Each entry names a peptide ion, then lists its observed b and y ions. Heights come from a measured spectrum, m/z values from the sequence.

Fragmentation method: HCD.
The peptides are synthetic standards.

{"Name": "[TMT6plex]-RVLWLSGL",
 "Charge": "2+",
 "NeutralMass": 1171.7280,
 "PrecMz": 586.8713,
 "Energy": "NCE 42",
 "mz": [132.102, 189.123, 276.155, 386.271, 389.239, 392.755, 449.297, 485.340, 492.813, 521.324, 598.424, 784.503, 897.587, 984.619, 1041.641],
 "intensity": [73, 81, 29, 39, 4, 100, 54, 12, 43, 25, 40, 60, 12, 4, 5],
 "ion": ["y1", "y2", "y3", "b1", "y4", "b4^2+", "b5^2+", "b2", "b6^2+", "b7^2+", "b3", "b4", "b5", "b6", "b7"]}

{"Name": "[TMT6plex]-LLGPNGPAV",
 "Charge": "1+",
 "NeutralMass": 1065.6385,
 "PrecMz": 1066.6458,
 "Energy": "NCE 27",
 "mz": [286.176, 343.198, 343.254, 456.338, 457.241, 513.360, 554.293, 610.413, 611.315, 724.456, 781.477, 878.530, 949.567],
 "intensity": [10, 8, 40, 100, 3, 73, 49, 5, 74, 64, 71, 4, 47],
 "ion": ["y3", "y4", "b1", "b2", "y5", "b3", "y6", "b4", "y7", "b5", "b6", "b7", "b8"]}

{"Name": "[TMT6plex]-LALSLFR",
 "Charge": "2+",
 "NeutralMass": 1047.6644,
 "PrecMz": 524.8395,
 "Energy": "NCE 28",
 "mz": [175.119, 322.187, 343.254, 414.291, 435.271, 522.303, 527.375, 614.407, 635.388, 706.425, 727.492, 874.560],
 "intensity": [100, 5, 38, 17, 3, 9, 18, 37, 12, 33, 58, 36],
 "ion": ["y1", "y2", "b1", "b2", "y3", "y4", "b3", "b4", "y5", "y6", "b5", "b6"]}

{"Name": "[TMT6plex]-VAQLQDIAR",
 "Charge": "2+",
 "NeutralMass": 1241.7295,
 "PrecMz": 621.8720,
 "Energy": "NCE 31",
 "mz": [175.119, 246.156, 329.239, 359.240, 400.276, 474.267, 528.334, 602.326, 641.418, 715.410, 769.477, 843.468, 884.504, 914.505, 997.588, 1068.625],
 "intensity": [36, 5, 36, 88, 15, 4, 19, 5, 18, 9, 12, 12, 100, 53, 14, 19],
 "ion": ["y1", "y2", "b1", "y3", "b2", "y4", "b3", "y5", "b4", "y6", "b5", "y7", "b6", "y8", "b7", "b8"]}

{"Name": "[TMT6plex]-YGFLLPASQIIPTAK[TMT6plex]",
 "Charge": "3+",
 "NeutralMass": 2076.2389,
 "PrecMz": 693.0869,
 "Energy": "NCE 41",
 "mz": [323.210, 376.276, 393.234, 447.313, 450.255, 548.361, 597.323, 645.413, 710.407, 758.497, 823.492, 920.544, 991.581, 1078.613, 1206.672],
 "intensity": [9, 36, 5, 32, 6, 26, 32, 98, 74, 11, 100, 2, 8, 4, 6],
 "ion": ["y4^2+", "y1", "b1", "y2", "b2", "y3", "b3", "y4", "b4", "y5", "b5", "b6", "b7", "b8", "b9"]}

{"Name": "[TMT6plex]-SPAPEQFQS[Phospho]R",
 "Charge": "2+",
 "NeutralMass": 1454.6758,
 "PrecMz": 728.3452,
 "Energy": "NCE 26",
 "mz": [175.119, 317.202, 342.117, 414.255, 485.292, 617.244, 711.387, 839.446, 971.398, 986.514, 1114.573, 1139.488],
 "intensity": [22, 100, 2, 1, 31, 3, 24, 13, 5, 10, 5, 10],
 "ion": ["y1", "b1", "y2", "b2", "b3", "y4", "b5", "b6", "y7", "b7", "b8", "y9"]}

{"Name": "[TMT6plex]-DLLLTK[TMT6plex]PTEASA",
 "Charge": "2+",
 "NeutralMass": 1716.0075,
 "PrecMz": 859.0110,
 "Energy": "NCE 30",
 "mz": [177.087, 345.197, 377.167, 458.281, 571.365, 571.881, 575.267, 620.407, 670.931, 684.449, 735.453, 770.971, 785.497, 814.487, 932.525, 1033.573, 1142.755, 1146.657, 1259.741, 1372.825, 1469.898, 1540.935],
 "intensity": [2, 59, 2, 49, 65, 96, 30, 5, 19, 39, 100, 75, 20, 45, 18, 25, 14, 21, 11, 8, 1, 1],
 "ion": ["y2", "b1", "y4", "b2", "b3", "b6^2+", "y6", "b7^2+", "b8^2+", "b4", "b9^2+", "b10^2+", "b5", "b11^2+", "y7", "y8", "b6", "y9", "y10", "y11", "b9", "b10"]}